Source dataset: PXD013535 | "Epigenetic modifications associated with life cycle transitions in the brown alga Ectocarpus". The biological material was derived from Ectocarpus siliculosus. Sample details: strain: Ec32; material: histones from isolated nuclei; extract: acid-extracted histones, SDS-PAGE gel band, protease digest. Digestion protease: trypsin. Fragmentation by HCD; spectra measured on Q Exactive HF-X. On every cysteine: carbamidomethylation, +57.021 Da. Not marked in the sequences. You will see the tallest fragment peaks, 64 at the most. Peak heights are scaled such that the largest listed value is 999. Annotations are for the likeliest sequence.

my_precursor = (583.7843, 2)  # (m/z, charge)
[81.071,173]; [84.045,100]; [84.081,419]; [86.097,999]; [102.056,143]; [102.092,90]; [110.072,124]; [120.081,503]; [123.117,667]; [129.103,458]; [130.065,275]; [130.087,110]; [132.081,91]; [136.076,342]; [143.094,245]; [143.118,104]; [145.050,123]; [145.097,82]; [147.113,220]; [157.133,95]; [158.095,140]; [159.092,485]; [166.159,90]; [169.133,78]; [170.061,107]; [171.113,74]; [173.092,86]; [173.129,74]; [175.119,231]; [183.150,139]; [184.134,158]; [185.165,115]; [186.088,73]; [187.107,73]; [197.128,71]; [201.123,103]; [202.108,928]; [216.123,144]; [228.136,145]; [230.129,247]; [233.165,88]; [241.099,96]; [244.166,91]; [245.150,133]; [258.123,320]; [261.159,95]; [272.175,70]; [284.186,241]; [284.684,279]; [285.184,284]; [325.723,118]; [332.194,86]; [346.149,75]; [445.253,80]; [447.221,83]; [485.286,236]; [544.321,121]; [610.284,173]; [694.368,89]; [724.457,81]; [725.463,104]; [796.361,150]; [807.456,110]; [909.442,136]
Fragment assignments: 84.081 -> imm K-NH3 | 86.097 -> imm L/I | 129.103 -> y1-H2O+ | 130.087 -> y1-NH3+ | 136.076 -> imm Y | 147.113 -> y1+ | 159.092 -> imm W | 201.123 -> y2-NH3+ | 230.129 -> a2+ | 258.123 -> b2+ | 332.194 -> y3+ | 447.221 -> y4+ | 610.284 -> y5+ | 796.361 -> y6+ | 909.442 -> y7+
First choice: WALWYDNAK (confidence 99%)
Monoisotopic mass: 1165.5556 Da; Mass error: -1.4 ppm; Matched intensity: 35%; Protein: Eukaryotic initiation factor 4E (EIF4E, D8LDC6); Residues: 25-33; Measured neutral mass: 1165.554 Da; Order not shown by the fragments: W1-A2, N7-A8